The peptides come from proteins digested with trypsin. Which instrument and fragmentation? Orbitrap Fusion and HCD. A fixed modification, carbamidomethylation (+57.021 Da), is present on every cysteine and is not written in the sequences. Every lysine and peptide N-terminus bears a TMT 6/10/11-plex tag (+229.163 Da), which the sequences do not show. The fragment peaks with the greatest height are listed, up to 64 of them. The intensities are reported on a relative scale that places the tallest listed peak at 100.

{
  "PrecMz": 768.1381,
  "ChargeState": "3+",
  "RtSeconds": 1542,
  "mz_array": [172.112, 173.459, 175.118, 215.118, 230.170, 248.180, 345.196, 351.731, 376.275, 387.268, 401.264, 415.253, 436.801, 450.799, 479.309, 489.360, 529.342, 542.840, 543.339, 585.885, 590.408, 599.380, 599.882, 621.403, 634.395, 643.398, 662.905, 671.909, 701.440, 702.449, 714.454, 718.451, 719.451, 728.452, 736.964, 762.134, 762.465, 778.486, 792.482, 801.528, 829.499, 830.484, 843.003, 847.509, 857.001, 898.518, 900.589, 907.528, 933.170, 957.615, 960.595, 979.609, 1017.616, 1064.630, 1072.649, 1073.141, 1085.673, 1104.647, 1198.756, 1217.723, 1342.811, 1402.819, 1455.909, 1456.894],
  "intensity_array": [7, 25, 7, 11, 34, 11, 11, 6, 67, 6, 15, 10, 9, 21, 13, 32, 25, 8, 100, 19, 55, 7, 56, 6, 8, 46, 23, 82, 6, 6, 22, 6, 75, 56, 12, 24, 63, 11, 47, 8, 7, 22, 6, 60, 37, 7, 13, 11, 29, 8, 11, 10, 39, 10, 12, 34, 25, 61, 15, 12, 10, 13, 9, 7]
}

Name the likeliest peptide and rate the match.
DKVVGQISGLQETLK, 99%

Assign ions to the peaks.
{"230.170": "tag ion", "345.196": "b1", "351.731": "b2++", "376.275": "y1", "401.264": "b3++", "415.253": "y5-H2O++", "450.799": "b4++", "479.309": "b5++", "489.360": "y2", "543.339": "b6++", "590.408": "y3", "599.882": "b7++", "634.395": "b8-H2O++", "643.398": "b8++", "662.905": "b9-H2O++", "671.909": "b9++", "701.440": "y4-H2O", "702.449": "b2", "719.451": "y4", "728.452": "b10++", "762.134": "precursor-H2O+++", "762.465": "precursor-NH3+++", "792.482": "b11++", "801.528": "b3", "829.499": "y5-H2O", "830.484": "y5-NH3", "847.509": "y5", "857.001": "b12++", "898.518": "b13-H2O++", "900.589": "b4", "907.528": "b13++", "957.615": "b5", "960.595": "y6", "979.609": "y14++", "1017.616": "y7", "1085.673": "b6", "1104.647": "y8", "1198.756": "b7", "1217.723": "y9", "1342.811": "b9", "1402.819": "y11"}

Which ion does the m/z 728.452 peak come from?
mz=728.452; ion=b10++; description=the first 10 residues (DKVVGQISGL), charge 2+